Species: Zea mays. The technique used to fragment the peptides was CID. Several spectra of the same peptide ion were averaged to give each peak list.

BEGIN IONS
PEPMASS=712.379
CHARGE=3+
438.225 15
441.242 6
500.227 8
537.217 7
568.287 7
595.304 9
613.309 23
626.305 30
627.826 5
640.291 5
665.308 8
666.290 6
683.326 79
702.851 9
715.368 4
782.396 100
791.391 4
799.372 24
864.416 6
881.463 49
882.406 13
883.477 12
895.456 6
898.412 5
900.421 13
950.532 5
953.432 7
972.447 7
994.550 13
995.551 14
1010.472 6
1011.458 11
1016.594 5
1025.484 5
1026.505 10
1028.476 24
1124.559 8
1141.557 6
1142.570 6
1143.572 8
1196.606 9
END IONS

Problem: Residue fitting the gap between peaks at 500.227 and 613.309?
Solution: Difference 113.082, in line with leucine or isoleucine (L/I) (residue mass 113.084).

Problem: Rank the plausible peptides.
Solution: ELEQLADTAGLLVVGSTYQK
Chance of being right: 99%

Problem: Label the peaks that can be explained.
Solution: 438.225 [y(3)] | 441.242 [y(8) 2+] | 500.227 [b(4)] | 595.304 [b(5)-H2O] | 613.309 [b(5)] | 626.305 [y(5)] | 665.308 [y(6)-H2O] | 666.290 [y(6)-NH3] | 683.326 [y(6)] | 782.396 [y(7)] | 799.372 [b(7)] | 881.463 [y(8)] | 882.406 [b(8)-H2O] | 900.421 [b(8)] | 953.432 [b(9)-H2O] | 994.550 [y(9)] | 995.551 [y(9) iso1] | 1010.472 [b(10)-H2O] | 1011.458 [b(10)-NH3] | 1028.476 [b(10)] | 1141.557 [b(11)] | 1142.570 [b(11) iso1] | 1143.572 [b(11) iso2]